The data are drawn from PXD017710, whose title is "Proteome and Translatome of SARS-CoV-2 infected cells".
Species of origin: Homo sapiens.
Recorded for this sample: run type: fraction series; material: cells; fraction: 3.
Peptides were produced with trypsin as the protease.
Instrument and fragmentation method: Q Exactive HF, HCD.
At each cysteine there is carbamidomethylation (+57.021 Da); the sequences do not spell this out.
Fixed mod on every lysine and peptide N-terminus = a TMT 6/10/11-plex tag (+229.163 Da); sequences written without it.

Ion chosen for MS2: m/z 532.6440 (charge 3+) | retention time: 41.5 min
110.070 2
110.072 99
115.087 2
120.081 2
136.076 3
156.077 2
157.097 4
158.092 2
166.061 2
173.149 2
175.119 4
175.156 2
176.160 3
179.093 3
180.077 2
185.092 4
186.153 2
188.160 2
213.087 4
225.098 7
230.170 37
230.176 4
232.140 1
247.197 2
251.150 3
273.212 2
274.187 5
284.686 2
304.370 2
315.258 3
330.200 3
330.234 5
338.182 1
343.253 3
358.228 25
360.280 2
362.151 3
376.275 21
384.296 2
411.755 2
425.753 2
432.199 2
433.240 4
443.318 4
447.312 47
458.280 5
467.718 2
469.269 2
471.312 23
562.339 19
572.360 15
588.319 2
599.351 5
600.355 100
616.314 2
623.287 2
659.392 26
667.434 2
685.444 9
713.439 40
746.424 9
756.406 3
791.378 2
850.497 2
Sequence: QLEIHSPDAK, probability 99%
Modifications: only the fixed ones
Error: +1.1 ppm
Cleavages seen: 9 of 9
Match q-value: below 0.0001
Protein: Beta-1-syntrophin (SNTB1, Q13884)
Location: 264-273
Protein's organism: Homo sapiens
Ion assignments: y1 376.275 | y2 447.312 | y3 562.339 | y4 659.392 | y4²⁺ 330.200 | y5 746.424 | b1 358.228 | b2 471.312 | b3 600.355 | b4 713.439 | b5 850.497 | b5²⁺ 425.753 | b6²⁺ 469.269 | y6-H2O²⁺ 433.240 | a1 330.234 | a2 443.318 | a3 572.360 | a4 685.444 | int(SP-CO) 157.097 | int(SP) 185.092 | int(PD) 213.087 | int(HS) 225.098 | int(IH) 251.150 | int(IHS) 338.182 | imm(H) 110.072 | intact tag 230.170